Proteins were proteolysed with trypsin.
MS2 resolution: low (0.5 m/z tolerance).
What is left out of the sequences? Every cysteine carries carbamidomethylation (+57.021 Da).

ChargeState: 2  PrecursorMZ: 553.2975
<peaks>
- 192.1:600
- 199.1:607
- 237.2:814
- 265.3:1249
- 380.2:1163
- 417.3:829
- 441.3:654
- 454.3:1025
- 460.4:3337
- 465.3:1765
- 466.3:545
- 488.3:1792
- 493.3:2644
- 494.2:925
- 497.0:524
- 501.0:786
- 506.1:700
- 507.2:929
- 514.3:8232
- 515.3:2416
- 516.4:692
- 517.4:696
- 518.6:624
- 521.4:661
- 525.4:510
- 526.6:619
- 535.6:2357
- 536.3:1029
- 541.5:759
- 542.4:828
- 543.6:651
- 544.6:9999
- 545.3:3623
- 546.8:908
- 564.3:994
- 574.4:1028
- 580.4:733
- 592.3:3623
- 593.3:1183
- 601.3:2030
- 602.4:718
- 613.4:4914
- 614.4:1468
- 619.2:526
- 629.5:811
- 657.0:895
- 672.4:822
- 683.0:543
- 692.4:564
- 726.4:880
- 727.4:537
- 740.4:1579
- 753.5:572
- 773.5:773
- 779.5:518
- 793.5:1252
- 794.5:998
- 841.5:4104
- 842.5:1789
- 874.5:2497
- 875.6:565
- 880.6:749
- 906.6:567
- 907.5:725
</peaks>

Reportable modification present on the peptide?
The answer is no.

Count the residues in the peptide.
9 residues.

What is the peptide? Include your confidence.
YTDIVPLER (confidence 0.99)

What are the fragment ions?
237.2: a2, 265.3: b2, 380.2: b3, 417.3: y3, 465.3: a4, 493.3: b4, 494.2: b4 isotope, 514.3: y4, 515.3: y4 isotope, 544.6: p-H2O++, 564.3: a5, 574.4: b5-H2O, 592.3: b5, 593.3: b5 isotope, 613.4: y5, 614.4: y5 isotope, 726.4: y6, 727.4: y6 isotope, 841.5: y7, 842.5: y7 isotope

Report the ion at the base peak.
m/z 544.6 is identified as p-H2O++, representing the whole peptide after loss of water.